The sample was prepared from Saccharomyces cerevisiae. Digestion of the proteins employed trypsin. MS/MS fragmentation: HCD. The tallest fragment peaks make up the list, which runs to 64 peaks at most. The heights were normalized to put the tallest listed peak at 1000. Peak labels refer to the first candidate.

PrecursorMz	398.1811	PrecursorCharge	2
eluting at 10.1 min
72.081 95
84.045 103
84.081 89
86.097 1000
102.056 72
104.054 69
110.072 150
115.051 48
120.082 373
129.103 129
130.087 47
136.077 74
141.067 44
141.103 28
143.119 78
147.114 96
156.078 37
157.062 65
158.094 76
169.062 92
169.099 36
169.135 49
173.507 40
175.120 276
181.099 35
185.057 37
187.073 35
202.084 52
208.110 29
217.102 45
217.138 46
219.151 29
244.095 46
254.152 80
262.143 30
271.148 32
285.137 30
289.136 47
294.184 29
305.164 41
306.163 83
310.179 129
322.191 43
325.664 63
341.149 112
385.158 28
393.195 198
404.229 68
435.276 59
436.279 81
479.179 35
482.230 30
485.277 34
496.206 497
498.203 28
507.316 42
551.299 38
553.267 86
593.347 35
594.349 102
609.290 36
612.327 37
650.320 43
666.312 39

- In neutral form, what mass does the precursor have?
  794.348 Da, found by subtracting 1.00728 from the m/z and multiplying the difference by 2.

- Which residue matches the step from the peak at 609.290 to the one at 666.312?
  The difference is 57.022, which corresponds to glycine (G), residue mass 57.021.

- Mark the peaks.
  immonium L/I (86.10); y4 (496.21); y1 (175.12); y3 (393.20); immonium E-H2O (84.05); b2-H2O (169.06); y2 (306.16); y1-NH3 (158.09); a1 (102.06); immonium M (104.05); y2-NH3 (289.14); internal IC (217.10); y6 (666.31); y5 (609.29); b2 (187.07); y4-NH3 (479.18); b4-H2O (385.16)

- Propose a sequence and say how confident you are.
  EGICSMR
Confidence: high, 99%

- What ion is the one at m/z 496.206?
  The ion y4 gives the peak at m/z 496.206; it corresponds to the last 4 residues (CSMR), charge 1+.

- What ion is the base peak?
  m/z 86.097 represents immonium L/I, namely the immonium ion of leucine or isoleucine.

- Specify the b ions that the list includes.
  b2.

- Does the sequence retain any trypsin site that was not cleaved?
  Zero.